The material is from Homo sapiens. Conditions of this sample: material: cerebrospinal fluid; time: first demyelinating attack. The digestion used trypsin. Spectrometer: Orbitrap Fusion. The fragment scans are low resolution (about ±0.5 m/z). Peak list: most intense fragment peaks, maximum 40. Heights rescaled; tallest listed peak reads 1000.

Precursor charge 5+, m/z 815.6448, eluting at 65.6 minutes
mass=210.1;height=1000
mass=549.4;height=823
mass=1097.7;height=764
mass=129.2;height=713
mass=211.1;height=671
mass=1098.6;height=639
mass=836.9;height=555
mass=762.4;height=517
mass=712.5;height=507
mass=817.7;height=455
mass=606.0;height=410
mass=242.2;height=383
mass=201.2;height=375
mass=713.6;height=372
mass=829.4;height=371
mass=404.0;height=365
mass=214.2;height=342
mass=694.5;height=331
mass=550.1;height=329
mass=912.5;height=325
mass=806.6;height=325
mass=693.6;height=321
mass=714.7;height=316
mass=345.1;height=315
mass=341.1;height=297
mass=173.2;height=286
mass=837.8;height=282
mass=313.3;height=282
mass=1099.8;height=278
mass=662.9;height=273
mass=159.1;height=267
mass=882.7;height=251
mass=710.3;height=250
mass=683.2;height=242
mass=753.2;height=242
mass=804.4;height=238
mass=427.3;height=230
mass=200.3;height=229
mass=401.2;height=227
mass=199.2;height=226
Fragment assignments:
- y(9), 1097.7
- y(9)^2+, 549.4
- y(10)^2+, 606.0
- y(11)^2+, 662.9
- y(12)^2+, 712.5
- y(15)^2+, 882.7
- y(18)^3+, 683.2
- y(22)^3+, 806.6
- b(2), 201.2
- b(15)^2+, 829.4
- y(1)-H2O, 129.2
- b(7)-H2O, 710.3
- a(2), 173.2
- W immonium, 159.1
- y(9) 13C, 1098.6
Proposed peptide: VTGWGNLKETWTANVGKGQPSVLQVVNLPIVERPVC(cam)K [strong]
Modified residues: carbamidomethylation on C36
Molecular formula: C183H297N51O52S
Calculated monoisotopic mass: 4073.1884 Da
Share of listed intensity explained: 42%
Backbone bonds with an ion: 8 of 36
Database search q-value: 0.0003
From protein: Prothrombin (F2, P00734)
Stretches of unproven order: V1-T2, G3-V15, G16-Q19, P20-V22, L23-V25, P29-K37